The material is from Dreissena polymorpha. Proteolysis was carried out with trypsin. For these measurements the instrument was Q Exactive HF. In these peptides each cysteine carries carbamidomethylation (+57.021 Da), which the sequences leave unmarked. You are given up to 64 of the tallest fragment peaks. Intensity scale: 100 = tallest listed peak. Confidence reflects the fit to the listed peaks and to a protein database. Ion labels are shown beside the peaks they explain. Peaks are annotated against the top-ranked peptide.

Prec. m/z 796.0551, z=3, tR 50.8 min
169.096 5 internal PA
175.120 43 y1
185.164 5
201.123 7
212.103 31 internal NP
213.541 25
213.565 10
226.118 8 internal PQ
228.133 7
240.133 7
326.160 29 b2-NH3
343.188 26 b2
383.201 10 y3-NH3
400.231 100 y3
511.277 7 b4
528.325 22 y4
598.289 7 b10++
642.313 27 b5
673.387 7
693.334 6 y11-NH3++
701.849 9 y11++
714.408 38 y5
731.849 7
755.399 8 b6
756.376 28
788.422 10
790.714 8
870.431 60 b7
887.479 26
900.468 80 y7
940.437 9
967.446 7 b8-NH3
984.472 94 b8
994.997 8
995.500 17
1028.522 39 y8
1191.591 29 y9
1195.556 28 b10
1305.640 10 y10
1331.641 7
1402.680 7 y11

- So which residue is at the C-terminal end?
  It is arginine (R).

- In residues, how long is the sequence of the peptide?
  Residue count: 19.

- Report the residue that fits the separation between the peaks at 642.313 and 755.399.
  They sit 113.086 apart, and that matches leucine or isoleucine (L/I) (residue mass 113.084).

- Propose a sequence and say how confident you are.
  - WRPAMIDNPNYQGEWKPQR, probability 99%

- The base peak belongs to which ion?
  m/z: 400.231 | Ion: y3 | Description: the last 3 residues (PQR), charge 1+

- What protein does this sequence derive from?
  Calnexin (DPMN_073449, A0A9D4HD71), residues 377 to 395 (other genes whose proteins hold it: 1).